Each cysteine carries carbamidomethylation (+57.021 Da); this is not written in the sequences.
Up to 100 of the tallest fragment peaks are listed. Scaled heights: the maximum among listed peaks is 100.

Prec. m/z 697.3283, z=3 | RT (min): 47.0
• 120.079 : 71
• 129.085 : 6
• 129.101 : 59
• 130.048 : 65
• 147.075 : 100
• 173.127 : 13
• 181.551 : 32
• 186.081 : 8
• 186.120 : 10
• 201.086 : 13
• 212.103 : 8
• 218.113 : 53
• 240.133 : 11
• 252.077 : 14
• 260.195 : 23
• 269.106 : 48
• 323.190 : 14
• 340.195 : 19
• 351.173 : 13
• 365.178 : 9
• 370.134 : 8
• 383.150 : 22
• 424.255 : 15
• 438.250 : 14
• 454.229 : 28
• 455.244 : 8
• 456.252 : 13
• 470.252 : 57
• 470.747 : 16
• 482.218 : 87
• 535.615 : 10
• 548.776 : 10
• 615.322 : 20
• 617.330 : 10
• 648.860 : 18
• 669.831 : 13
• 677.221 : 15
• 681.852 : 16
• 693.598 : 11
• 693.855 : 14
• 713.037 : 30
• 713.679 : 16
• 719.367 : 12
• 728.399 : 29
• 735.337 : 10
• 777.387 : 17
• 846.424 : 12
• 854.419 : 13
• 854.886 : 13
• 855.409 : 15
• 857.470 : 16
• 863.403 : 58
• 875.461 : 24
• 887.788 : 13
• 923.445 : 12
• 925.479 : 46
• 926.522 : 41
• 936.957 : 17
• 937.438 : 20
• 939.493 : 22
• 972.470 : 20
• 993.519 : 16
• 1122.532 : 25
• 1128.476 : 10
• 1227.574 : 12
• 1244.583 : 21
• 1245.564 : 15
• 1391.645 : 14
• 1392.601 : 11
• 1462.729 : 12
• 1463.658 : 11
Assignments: y1 +Q (147.08), y2 +A (218.11), y3 +F (365.18), y16²⁺ (854.42), b2 +MH (269.11), b4 +GG (383.15), b5 +V (482.22), b11²⁺ (548.78), b13²⁺ +IE (669.83), b17²⁺ (863.40), b18²⁺ +F (936.96), b19²⁺ +A (972.47), y1-NH3 (130.05), y2-NH3 (201.09), b17-NH3²⁺ (854.89), int(PGG) (212.10), int(PGGK) (340.20), int(PGGKQF) (615.32), imm F (120.08)
Best hit: MHGGVPGGKQFIENGSEFAQ
Probability correct: 90%
Precursor error: -2.7 ppm; Backbone bonds with an ion: 8 of 19; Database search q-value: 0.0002; Source protein: Extracellular glycoprotein lacritin (LACRT, Q9GZZ8); Protein positions: 106-125; Observed mass: 2088.963 Da; Order not fixed by the main ion series: M1-H2, P6-F11, I12-E13, N14-E17

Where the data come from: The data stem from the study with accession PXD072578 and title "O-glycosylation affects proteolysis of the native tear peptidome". Sample organism: Homo sapiens. Experimental condition: material: tear fluid; extract: endogenous peptides (10 kDa filtrate). These are peptides measured without any protease digest. Spectra from Orbitrap Eclipse, fragmentation method HCD.